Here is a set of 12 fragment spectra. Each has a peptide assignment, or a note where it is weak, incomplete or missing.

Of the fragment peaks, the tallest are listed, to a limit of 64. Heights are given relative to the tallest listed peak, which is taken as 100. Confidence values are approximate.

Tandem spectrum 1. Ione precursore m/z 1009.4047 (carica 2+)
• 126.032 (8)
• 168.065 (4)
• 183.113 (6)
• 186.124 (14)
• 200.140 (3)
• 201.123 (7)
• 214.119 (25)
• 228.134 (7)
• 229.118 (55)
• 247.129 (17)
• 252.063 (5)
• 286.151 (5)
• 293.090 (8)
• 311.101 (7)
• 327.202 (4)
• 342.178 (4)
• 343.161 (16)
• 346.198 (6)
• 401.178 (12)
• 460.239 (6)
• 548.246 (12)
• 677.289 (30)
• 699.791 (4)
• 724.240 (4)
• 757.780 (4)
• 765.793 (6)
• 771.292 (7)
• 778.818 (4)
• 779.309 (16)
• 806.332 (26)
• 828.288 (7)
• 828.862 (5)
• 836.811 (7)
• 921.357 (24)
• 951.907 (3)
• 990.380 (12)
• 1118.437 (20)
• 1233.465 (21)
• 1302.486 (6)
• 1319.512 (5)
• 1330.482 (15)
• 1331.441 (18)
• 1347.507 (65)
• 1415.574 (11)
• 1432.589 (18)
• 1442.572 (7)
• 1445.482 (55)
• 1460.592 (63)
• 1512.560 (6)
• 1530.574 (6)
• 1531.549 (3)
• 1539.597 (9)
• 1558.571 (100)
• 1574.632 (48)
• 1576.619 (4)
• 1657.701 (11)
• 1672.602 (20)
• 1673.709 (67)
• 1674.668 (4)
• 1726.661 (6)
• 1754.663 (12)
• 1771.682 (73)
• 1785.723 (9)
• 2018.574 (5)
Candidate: REDFEEDS[Phospho]QDNINVEV
Confidence: very strong, 99%
Organism: Exaiptasia diaphana
Matched peaks:
- 1558.571: b12
- 1771.682: b14
- 1673.709: b14-H3PO4
- 1347.507: b11-H3PO4
- 1460.592: b12-H3PO4
- 1445.482: b11
- 229.118: y2-H2O
- 1574.632: b13-H3PO4
- 677.289: b5
- 806.332: b6
- 214.119: internal NV
- 921.357: b7
- 1233.465: b10-H3PO4
- 1672.602: b13
- 1118.437: b9-H3PO4
- 1331.441: b10
- 247.129: y2
- 343.161: internal DNI
- 186.124: internal NV-CO
- 1754.663: b14-NH3
- 401.178: b3
- 990.380: b8-H3PO4
- 548.246: b4
- 836.811: b13^2+
- 228.134: internal NI
- 346.198: y3
- 1530.574: a12
- 460.239: y4
- 286.151: b2
- 327.202: internal INV
- 342.178: internal NIN
- 200.140: internal NI-CO

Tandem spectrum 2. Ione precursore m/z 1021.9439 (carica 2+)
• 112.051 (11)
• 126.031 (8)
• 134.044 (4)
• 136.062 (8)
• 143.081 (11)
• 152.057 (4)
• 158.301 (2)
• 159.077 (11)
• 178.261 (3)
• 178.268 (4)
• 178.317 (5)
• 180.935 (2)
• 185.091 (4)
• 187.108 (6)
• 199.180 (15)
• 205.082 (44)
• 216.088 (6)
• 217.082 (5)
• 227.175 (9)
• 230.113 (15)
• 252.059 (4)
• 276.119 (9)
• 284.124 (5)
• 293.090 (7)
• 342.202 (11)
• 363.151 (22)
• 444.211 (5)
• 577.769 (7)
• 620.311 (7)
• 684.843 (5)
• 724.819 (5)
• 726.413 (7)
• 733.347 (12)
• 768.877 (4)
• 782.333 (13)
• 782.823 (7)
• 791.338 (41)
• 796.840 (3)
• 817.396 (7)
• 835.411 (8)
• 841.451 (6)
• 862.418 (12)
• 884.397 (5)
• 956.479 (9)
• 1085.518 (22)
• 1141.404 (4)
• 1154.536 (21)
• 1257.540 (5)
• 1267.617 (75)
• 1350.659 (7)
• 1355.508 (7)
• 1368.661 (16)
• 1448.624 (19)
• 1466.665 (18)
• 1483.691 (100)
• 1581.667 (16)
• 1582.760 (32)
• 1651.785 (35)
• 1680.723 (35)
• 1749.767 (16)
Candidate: LLDVERDDES[Phospho]LTDVSAAD
Confidence: very strong, 99%
Organism: Exaiptasia diaphana
Matched peaks:
- 1483.691: b13-H3PO4
- 1267.617: b11-H3PO4
- 205.082: y2
- 791.338: b13^2+
- 1680.723: b14
- 1582.760: b14-H3PO4
- 1085.518: b9
- 363.151: y4
- 1154.536: b10-H3PO4
- 1448.624: b12-H2O
- 1368.661: b12-H3PO4
- 1581.667: b13
- 1749.767: b15-H2O
- 199.180: a2
- 230.113: internal SAA
- 782.333: b13-H2O^2+
- 342.202: b3
- 159.077: internal SA
- 143.081: internal AA
- 956.479: b8
- 227.175: b2
- 276.119: y3
- 835.411: b15-H3PO4^2+
- 577.769: b10-H3PO4^2+
- 782.823: b13-NH3^2+
- 726.413: b6
- 187.108: internal VS
- 841.451: b7
- 724.819: b12-H2O^2+
- 444.211: y5-H2O
- 684.843: b12-H3PO4^2+
- 884.397: b15^2+
- 217.082: internal TD
- 134.044: y1

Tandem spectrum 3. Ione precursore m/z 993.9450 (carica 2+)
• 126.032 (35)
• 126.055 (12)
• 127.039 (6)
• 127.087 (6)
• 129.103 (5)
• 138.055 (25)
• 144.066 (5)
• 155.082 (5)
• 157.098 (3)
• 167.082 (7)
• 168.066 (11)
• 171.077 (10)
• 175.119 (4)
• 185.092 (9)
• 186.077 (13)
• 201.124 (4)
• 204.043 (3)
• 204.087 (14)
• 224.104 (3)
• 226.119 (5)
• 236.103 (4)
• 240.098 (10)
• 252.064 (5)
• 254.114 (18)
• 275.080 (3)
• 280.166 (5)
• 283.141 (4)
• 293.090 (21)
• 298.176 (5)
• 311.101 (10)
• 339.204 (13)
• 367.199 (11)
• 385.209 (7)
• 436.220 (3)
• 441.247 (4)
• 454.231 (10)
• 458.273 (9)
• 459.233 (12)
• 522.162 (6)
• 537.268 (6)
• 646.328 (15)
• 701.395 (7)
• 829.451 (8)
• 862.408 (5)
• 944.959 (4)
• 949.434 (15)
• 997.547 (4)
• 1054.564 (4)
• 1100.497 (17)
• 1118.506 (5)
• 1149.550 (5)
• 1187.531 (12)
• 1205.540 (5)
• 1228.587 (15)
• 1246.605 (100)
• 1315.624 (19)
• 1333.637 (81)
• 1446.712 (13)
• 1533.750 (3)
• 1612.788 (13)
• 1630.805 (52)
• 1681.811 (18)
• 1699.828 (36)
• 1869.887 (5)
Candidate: STS[Phospho]PSISPSLSTDRNNDK as its M+1 isotope
Confidence: weak, 45%
Not ruled out: S[Phospho]TSPSISPSLSTDRNNDK as its M+1 isotope (weak, 40%); ST[Phospho]SPSISPSLSTDRNNDK as its M+1 isotope (very weak, 15%)
The site of the modification is ambiguous.
Organism: Exaiptasia diaphana
Matched peaks, taking the likeliest candidate:
- 1246.605: y11
- 1333.637: y12
- 1630.805: y15
- 1699.828: y16-H3PO4
- 1315.624: y12-H2O
- 646.328: y5
- 949.434: y8
- 1228.587: y11-H2O
- 1446.712: y13
- 1612.788: y15-H2O
- 171.077: b2-H2O
- 185.092: internal PS
- 167.082: internal PS-H2O
- 385.209: internal PSIS
- 522.162: b5-H2O
- 280.166: internal PSI-H2O
- 1149.550: y10
- 862.408: y7
- 129.103: y1-H2O
- 298.176: internal PSI
- 201.124: internal SI
- 157.098: internal PS-CO
- 1533.750: y14

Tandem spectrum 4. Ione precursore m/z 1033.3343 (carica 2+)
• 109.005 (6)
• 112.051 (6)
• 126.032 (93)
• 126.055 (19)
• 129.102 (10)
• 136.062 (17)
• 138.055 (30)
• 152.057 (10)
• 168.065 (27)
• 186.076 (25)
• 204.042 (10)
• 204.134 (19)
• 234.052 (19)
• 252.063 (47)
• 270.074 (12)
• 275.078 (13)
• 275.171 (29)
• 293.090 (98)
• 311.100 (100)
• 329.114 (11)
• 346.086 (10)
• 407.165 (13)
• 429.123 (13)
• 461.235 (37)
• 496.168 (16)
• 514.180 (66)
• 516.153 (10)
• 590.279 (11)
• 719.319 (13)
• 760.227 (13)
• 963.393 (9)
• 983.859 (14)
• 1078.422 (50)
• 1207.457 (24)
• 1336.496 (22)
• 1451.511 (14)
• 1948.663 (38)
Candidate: DDDT[Phospho]SDEEDDEEEGEAGK as its M+1 isotope
Confidence: moderate, 65%
Not ruled out: DDDTS[Phospho]DEEDDEEEGEAGK as its M+1 isotope (very weak, 35%)
The site of the modification is ambiguous.
Matched peaks, taking the likeliest candidate:
- 1078.422: y10
- 461.235: y5
- 275.171: y3
- 1207.457: y11
- 1336.496: y12
- 204.134: y2
- 1451.511: y13
- 760.227: b7-H3PO4
- 719.319: y7
- 429.123: b4-H3PO4
- 590.279: y6
- 129.102: y1-H2O
- 516.153: b5-H3PO4
- 346.086: b3
- 963.393: y9

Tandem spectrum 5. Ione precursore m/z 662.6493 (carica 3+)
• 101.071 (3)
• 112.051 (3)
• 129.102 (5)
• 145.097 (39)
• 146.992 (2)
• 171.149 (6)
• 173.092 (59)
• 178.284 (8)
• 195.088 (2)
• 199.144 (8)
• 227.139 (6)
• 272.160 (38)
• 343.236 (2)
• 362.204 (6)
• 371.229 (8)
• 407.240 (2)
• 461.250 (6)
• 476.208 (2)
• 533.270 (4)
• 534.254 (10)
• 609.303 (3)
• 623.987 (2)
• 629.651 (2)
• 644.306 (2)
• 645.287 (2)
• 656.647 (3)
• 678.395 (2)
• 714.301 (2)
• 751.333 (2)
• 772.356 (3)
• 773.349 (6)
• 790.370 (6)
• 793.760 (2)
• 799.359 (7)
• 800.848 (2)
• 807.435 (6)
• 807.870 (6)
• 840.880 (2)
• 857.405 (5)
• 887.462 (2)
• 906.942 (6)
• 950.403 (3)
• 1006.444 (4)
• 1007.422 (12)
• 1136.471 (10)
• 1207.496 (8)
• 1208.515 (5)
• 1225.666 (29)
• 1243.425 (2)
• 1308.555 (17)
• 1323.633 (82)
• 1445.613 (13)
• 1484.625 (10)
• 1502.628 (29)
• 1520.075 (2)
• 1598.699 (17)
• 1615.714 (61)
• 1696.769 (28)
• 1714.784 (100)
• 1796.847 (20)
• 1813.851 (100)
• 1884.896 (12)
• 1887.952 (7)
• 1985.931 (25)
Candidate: TAVVIGHTAEGC[Carbamidomethyl]QQGN[Deamidated]TNK
Confidence: moderate, 80%
Not ruled out: TAVVIGHTAEGC[Carbamidomethyl]QQ[Deamidated]GNTNK (very weak, 10%)
The site of the modification is ambiguous.
Organism: Exaiptasia diaphana
Matched peaks, taking the likeliest candidate:
- 1813.851: y17
- 1714.784: y16
- 1615.714: y15
- 173.092: b2
- 145.097: a2
- 272.160: b3
- 1502.628: y14
- 1696.769: y16-H2O
- 1985.931: precursor
- 1308.555: y12
- 1598.699: y15-NH3
- 1445.613: y13
- 1884.896: y18
- 1007.422: y9
- 1484.625: y14-H2O
- 534.254: y5
- 1136.471: y10
- 199.144: internal VV
- 371.229: b4
- 1207.496: y11
- 799.359: y15-H2O^2+
- 171.149: internal VV-CO
- 773.349: y7-NH3
- 790.370: y7
- 362.204: y3
- 129.102: y1-H2O
- 772.356: y7-H2O
- 101.071: immonium Q
- 950.403: y8
- 656.647: precursor-H2O^3+
- 645.287: y6-NH3
- 678.395: b7
- 714.301: y13-H2O^2+
- 644.306: y6-H2O
- 195.088: internal GH
- 343.236: a4
- 407.240: internal VIGH

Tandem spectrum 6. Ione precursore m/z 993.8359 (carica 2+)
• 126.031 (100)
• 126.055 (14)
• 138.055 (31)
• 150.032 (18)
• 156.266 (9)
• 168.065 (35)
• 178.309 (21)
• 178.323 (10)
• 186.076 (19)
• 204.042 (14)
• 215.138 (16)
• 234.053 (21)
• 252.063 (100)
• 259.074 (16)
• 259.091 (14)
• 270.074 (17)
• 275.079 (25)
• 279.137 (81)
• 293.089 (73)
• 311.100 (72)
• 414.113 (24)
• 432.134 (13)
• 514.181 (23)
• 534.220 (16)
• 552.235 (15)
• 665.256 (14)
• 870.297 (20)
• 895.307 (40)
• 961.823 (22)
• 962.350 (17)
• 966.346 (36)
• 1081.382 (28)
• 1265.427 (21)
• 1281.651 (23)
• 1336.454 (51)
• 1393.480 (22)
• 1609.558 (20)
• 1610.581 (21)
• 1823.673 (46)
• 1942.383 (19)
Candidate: RDDYDDDADS[Phospho]DAGSEM[Oxidation]L as its M+1 isotope
Confidence: very strong, 99%
Organism: Exaiptasia diaphana
Matched peaks:
- 279.137: y2
- 1336.454: b12-H3PO4
- 895.307: b7
- 966.346: b8
- 1081.382: b9
- 1393.480: b13-H3PO4
- 1265.427: b11-H3PO4
- 1609.558: b15-H3PO4
- 215.138: y2-CH4SO
- 534.220: y5-H2O
- 552.235: y5
- 665.256: b5

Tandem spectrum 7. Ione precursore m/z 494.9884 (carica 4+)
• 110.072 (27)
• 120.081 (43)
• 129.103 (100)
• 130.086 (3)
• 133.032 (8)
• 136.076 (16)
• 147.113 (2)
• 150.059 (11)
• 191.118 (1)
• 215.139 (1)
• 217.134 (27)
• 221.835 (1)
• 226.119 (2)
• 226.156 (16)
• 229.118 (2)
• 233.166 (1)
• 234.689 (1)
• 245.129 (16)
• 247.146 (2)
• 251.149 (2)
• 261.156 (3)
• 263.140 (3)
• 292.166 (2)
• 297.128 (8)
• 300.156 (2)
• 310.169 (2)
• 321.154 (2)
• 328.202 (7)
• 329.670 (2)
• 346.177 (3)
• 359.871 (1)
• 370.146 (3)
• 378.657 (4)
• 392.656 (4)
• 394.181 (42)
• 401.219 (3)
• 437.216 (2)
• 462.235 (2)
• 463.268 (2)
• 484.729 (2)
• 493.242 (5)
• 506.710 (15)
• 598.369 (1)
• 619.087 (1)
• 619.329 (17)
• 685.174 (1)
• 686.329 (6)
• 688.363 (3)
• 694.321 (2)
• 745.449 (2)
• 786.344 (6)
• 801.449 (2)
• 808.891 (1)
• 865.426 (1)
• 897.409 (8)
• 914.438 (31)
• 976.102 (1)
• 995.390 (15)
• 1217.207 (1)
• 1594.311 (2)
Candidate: KYS[Phospho]TSHLDAFKPKPFM
Confidence: weak, 60%
Not ruled out: KYST[Phospho]SHLDAFKPKPFM (very weak, 20%); KYSTS[Phospho]HLDAFKPKPFM (very weak, 20%)
The site of the modification is ambiguous.
Organism: Exaiptasia diaphana
Matched peaks, taking the likeliest candidate:
- 120.081: immonium F
- 394.181: y3
- 914.438: b15^2+
- 217.134: internal PF-CO
- 110.072: immonium H
- 619.329: y5
- 136.076: immonium Y
- 245.129: internal PF
- 226.156: internal KP
- 506.710: b8^2+
- 995.390: b8-NH3
- 150.059: y1
- 297.128: y2
- 686.329: b6-H3PO4
- 493.242: b9-H3PO4^2+
- 392.656: b6^2+
- 310.169: y5^2+
- 292.166: b2
- 251.149: internal HL
- 229.118: internal LD
- 462.235: b4-H3PO4
- 437.216: internal HLDA
- 300.156: internal LDA

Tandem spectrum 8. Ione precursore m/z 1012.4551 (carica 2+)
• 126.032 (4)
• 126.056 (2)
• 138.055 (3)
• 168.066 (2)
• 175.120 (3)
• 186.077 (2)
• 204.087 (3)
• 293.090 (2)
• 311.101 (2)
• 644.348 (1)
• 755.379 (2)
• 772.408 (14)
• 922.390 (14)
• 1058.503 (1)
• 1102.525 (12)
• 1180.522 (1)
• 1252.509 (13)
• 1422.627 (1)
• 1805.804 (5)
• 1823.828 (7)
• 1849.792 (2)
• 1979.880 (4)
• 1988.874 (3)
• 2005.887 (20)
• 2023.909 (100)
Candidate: AEQQQSIDTNDQAQVGNR plus a sodium ion in place of a proton (+21.982 Da), site not determined
Confidence: weak, 40%
Matched peaks:
- 2023.909: precursor
- 772.408: y7
- 922.390: b8
- 1252.509: b11
- 1102.525: y10
- 1823.828: y16
- 1805.804: y16-H2O
- 175.120: y1
- 1849.792: b17
- 755.379: y7-NH3
- 644.348: y6
- 1422.627: y13-NH3

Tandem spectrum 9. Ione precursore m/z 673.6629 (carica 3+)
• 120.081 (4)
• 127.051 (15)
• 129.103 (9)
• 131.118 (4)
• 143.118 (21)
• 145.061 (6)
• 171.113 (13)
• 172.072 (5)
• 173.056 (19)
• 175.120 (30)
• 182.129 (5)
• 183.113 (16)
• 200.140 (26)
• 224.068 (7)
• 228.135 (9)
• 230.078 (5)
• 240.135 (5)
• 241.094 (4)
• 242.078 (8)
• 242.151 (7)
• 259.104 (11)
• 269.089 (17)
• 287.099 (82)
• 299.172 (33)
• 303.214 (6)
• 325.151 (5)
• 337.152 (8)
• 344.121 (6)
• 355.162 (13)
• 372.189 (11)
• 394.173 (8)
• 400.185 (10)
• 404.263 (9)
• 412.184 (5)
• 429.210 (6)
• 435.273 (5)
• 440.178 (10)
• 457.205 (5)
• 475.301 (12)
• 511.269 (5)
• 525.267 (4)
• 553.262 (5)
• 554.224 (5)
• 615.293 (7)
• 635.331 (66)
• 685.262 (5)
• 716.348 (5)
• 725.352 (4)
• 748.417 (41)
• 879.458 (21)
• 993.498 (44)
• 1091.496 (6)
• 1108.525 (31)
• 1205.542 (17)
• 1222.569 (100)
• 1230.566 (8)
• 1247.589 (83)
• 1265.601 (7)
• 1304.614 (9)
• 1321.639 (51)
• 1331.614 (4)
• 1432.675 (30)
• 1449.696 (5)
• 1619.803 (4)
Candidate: NGN[Deamidated]IGIQVNDNMIC[Carbamidomethyl]ATKR
Confidence: weak, 50%
Not ruled out: N[Deamidated]GNIGIQVNDNMIC[Carbamidomethyl]ATKR (weak, 40%)
The site of the modification is ambiguous.
Matched peaks, taking the likeliest candidate:
- 1222.569: y10
- 287.099: b3
- 635.331: y5
- 1321.639: y11
- 993.498: y8
- 748.417: y6
- 299.172: internal GIQ
- 1108.525: y9
- 1432.675: y12-NH3
- 175.120: y1
- 200.140: internal QV-CO
- 143.118: internal IG-CO
- 879.458: y7
- 173.056: internal GN[Deamidated]
- 1205.542: y10-NH3
- 269.089: b3-H2O
- 171.113: internal IG
- 475.301: y4
- 372.189: a4
- 259.104: a3
- 440.178: b5-NH3
- 400.185: b4
- 1304.614: y11-NH3
- 228.135: internal QV
- 404.263: y3
- 242.151: internal IQ
- 145.061: internal GN[Deamidated]-CO
- 344.121: internal NDN
- 429.210: a5
- 303.214: y2
- 1091.496: y9-NH3
- 172.072: b2
- 457.205: b5
- 1449.696: y12
- 716.348: y12-H2O^2+
- 230.078: internal ND
- 553.262: b6-NH3
- 725.352: y12^2+
- 1619.803: y14

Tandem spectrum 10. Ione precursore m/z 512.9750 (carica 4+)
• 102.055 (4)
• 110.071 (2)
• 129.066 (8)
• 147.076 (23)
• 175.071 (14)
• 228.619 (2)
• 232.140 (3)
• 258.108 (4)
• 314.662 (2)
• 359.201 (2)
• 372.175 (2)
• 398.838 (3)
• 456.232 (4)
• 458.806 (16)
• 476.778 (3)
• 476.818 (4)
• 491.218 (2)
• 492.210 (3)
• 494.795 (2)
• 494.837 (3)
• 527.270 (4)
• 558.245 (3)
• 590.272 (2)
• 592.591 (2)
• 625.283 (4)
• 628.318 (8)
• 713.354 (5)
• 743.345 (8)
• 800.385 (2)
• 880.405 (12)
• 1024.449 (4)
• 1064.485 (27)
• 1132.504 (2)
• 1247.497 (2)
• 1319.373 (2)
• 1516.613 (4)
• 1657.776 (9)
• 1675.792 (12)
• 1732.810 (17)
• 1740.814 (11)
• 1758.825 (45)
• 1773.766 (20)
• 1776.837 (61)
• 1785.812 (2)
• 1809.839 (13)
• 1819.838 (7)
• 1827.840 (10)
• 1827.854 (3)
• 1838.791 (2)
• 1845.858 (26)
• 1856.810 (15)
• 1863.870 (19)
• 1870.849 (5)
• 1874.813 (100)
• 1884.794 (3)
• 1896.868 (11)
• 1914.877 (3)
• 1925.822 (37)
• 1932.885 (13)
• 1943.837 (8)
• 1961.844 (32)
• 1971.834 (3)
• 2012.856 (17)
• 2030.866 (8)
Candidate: SST[Phospho]TRPSTSPSHN[Deamidated]TASHGR
Confidence: moderate, 80%
Matched peaks:
- 1874.813: y17
- 1776.837: y17-H3PO4
- 1961.844: y18
- 1064.485: y10
- 147.076: a2
- 1863.870: y18-H3PO4
- 1856.810: y17-H2O
- 175.071: b2
- 880.405: y8
- 1675.792: y16-H2O
- 1943.837: y18-H2O
- 743.345: y7
- 628.318: y6
- 456.232: y4
- 527.270: y5
- 258.108: b3-H3PO4
- 232.140: y2
- 372.175: y7^2+
- 314.662: y6^2+
- 110.071: immonium H
- 800.385: b8-H3PO4
- 491.218: y18^4+
- 228.619: y4^2+

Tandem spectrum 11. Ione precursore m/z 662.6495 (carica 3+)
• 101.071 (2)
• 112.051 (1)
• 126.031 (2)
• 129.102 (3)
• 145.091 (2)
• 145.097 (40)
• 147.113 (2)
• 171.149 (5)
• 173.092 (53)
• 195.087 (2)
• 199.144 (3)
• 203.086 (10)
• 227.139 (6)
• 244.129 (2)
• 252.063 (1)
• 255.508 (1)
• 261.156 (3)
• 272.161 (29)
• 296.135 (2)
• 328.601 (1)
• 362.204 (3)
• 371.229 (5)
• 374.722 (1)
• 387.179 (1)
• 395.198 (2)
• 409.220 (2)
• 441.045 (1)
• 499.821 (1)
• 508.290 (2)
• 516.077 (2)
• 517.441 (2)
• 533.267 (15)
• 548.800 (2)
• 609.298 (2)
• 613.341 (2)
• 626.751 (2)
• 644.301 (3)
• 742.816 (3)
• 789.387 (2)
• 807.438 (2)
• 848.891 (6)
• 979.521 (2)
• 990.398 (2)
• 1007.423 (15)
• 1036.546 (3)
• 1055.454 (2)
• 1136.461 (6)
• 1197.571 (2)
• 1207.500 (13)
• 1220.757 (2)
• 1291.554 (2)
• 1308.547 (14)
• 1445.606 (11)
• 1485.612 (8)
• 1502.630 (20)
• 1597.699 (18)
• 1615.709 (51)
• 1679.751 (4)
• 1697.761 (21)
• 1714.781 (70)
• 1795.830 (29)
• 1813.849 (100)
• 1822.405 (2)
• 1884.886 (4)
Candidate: TAVVIGHTAEGC[Carbamidomethyl]QQ[Deamidated]GNTNK
Confidence: weak, 45%
Not ruled out: TAVVIGHTAEGC[Carbamidomethyl]Q[Deamidated]QGNTNK (weak, 40%)
The site of the modification is ambiguous.
Organism: Exaiptasia diaphana
Matched peaks, taking the likeliest candidate:
- 1813.849: y17
- 1714.781: y16
- 173.092: b2
- 1615.709: y15
- 145.097: a2
- 1795.830: y17-H2O
- 272.161: b3
- 1697.761: y16-NH3
- 1502.630: y14
- 1597.699: y15-H2O
- 533.267: y5
- 1007.423: y9
- 1308.547: y12
- 1207.500: y11
- 1445.606: y13
- 1485.612: y14-NH3
- 1136.461: y10
- 848.891: y16-H2O^2+
- 371.229: b4
- 171.149: internal VV-CO
- 1884.886: y18
- 742.816: y14-H2O^2+
- 261.156: y2
- 644.301: y6-H2O
- 1036.546: b11
- 129.102: y1-H2O
- 362.204: y3
- 199.144: internal VV
- 101.071: immonium Q
- 195.087: internal GH
- 296.135: internal GHT
- 409.220: internal IGHT
- 979.521: b10
- 244.129: y2-NH3
- 990.398: y9-NH3
- 147.113: y1

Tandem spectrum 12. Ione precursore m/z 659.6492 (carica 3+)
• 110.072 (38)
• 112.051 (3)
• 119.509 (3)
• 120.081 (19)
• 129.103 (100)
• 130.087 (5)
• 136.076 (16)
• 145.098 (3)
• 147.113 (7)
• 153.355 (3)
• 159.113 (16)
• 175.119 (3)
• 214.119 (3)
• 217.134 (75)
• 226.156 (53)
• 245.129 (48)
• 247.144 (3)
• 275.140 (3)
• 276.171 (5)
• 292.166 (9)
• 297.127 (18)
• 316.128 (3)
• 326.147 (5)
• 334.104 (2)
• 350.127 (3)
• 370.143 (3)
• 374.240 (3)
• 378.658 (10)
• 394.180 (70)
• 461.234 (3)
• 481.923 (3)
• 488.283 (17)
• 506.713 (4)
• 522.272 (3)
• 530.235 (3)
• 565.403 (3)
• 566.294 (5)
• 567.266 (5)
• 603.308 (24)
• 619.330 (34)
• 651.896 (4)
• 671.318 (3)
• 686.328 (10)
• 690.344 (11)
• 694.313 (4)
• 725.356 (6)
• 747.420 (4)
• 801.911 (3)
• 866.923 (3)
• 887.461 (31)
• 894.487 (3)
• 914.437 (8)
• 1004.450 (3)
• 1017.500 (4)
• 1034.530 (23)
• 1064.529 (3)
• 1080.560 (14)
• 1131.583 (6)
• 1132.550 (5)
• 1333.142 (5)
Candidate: KYS[Phospho]TSHLDAFKPKPFM
Confidence: weak, 40%
Not ruled out: KYSTS[Phospho]HLDAFKPKPFM (weak, 40%); KYST[Phospho]SHLDAFKPKPFM (very weak, 15%)
The site of the modification is ambiguous.
Organism: Exaiptasia diaphana
Matched peaks, taking the likeliest candidate:
- 394.180: y3
- 110.072: immonium H
- 619.330: y5
- 120.081: immonium F
- 297.127: y2
- 136.076: immonium Y
- 1080.560: y9
- 686.328: b6-H3PO4
- 292.166: b2
- 914.437: b15^2+
- 1132.550: b10-H3PO4
- 326.147: internal TSH
- 506.713: b8^2+
- 747.420: y6
- 894.487: y7
- 522.272: y4
- 275.140: b2-NH3

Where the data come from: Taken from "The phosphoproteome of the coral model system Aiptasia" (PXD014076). Source organism: Exaiptasia diaphana. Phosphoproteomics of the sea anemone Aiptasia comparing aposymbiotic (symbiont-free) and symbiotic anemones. The protease here was trypsin. The peak lists were processed by MaxQuant, which moves fragments of known charge to their 1+ m/z.